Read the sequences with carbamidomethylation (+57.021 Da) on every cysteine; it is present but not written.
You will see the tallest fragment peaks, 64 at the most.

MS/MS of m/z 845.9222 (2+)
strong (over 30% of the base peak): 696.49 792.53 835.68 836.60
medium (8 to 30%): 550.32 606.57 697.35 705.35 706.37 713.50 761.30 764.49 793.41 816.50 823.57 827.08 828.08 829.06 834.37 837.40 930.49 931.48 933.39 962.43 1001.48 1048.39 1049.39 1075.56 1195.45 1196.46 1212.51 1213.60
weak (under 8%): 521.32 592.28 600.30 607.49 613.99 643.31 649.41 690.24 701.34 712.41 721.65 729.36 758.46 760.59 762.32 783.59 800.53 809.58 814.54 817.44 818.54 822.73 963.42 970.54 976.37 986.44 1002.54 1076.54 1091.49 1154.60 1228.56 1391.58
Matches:
#1 [Delta:H(2)C(2)]-AGATSEM[Oxidation]APALVAAFGGK - 0.35
Measured neutral mass: 1689.830 Da
Ion assignments:
y6	550.32
y7	649.41
b7	690.24
b8	761.30
y9-NH3	816.50
y9-NH3 isotope	817.44
precursor-H2O 2+	836.60
y10	930.49
y10 isotope	931.48
y11	1001.48
y11 isotope	1002.54
b13	1212.51
b13 isotope	1213.60

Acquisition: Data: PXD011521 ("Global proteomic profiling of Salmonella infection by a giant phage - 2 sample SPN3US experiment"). Digestion protease: trypsin. Which instrument? LTQ Orbitrap Velos. Fragment tolerance: 0.5 m/z.